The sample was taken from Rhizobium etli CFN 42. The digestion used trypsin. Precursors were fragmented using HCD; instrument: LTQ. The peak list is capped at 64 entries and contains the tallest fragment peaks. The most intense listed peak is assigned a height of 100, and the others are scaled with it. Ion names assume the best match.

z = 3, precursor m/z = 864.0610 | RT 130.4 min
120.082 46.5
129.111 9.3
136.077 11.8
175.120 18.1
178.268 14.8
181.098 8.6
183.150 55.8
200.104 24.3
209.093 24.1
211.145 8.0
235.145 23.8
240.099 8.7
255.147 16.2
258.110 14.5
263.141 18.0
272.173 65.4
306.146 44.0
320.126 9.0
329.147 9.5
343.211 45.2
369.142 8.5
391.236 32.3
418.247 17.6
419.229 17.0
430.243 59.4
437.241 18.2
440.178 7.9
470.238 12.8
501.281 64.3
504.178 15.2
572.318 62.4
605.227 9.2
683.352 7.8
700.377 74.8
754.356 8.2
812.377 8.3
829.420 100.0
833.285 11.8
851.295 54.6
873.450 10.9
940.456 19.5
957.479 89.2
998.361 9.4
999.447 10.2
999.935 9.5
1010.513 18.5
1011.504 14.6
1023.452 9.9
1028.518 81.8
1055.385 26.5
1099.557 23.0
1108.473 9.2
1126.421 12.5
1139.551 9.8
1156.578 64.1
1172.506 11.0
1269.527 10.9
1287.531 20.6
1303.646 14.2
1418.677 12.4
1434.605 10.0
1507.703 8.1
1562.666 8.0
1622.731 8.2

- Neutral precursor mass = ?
  The neutral mass is 2589.161 Da, from (m/z − 1.00728) × 3.

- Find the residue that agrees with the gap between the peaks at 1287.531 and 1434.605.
  The difference is 147.074, which corresponds to phenylalanine (F), residue mass 147.068.

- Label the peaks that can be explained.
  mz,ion
120.082,immonium F
175.120,y1
183.150,internal PL-28
200.104,internal AQ
209.093,b2-18
211.145,internal PL
240.099,internal QE-18
255.147,y2-17
258.110,internal QE
272.173,y2
306.146,b3-18
320.126,internal DFG
329.147,internal AQE
343.211,y3
419.229,b4-18
430.243,y4
437.241,b4
470.238,y9-18(2+)
501.281,y5
504.178,internal PSGM(ox)D
572.318,y6
605.227,internal PSGM(ox)DT
683.352,y7-17
700.377,y7
829.420,y8
940.456,y9-17
957.479,y9
1010.513,y10-18
1023.452,b10-18
1028.518,y10
1099.557,y11
1139.551,y12-17
1156.578,y12
1172.506,b11
1269.527,b12-18
1287.531,b12
1303.646,y13
1418.677,y14
1434.605,b13
1562.666,b15

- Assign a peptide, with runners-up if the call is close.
  #1 Q(deam)PPLPSGM(ox)DTMDFGAAQEQAASAPR: probable
#2 Q(deam)PPLPSGMDTM(ox)DFGAAQEQAASAPR: outside chance

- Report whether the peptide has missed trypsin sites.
  No, none.

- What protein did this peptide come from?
  Monophenol monooxygenase protein (RHE_PD00076, Q8KIL0), residues 476 to 500.

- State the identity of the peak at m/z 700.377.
  It is y7 at m/z 700.377: the last 7 residues (QAASAPR), charge 1+.

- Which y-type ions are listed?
  y1, y2, y3, y4, y5, y6, y7, y8, y9, y10, y11, y12, y13 and y14.